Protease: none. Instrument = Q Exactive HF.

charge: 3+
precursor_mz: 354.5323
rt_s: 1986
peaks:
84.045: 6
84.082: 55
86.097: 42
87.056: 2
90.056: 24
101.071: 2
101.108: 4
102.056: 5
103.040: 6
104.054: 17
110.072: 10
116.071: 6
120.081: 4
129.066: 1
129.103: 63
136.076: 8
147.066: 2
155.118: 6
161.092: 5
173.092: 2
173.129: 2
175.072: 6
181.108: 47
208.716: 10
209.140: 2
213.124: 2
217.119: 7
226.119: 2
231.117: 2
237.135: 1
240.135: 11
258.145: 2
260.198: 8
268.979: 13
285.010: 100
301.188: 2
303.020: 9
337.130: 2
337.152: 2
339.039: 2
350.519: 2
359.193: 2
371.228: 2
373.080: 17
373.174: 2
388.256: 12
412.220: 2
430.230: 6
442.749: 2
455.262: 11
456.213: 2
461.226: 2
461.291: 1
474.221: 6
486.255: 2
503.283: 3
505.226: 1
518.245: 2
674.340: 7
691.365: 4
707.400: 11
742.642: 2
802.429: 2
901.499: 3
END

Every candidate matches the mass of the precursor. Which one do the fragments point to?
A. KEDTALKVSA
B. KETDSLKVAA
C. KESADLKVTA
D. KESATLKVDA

Choice B (KETDSLKVAA).

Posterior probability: 0.99
Fragment ions:
84.045 → imm(E-H2O)
84.082 → imm(K-NH3)
86.097 → imm(L/I)
90.056 → y1
101.108 → a1
102.056 → imm(E)
161.092 → y2
240.135 → b2-H2O
258.145 → b2
359.193 → b3
371.228 → y4-NH3
388.256 → y4
456.213 → b4-H2O
474.221 → b4
674.340 → b6
802.429 → b7
901.499 → b8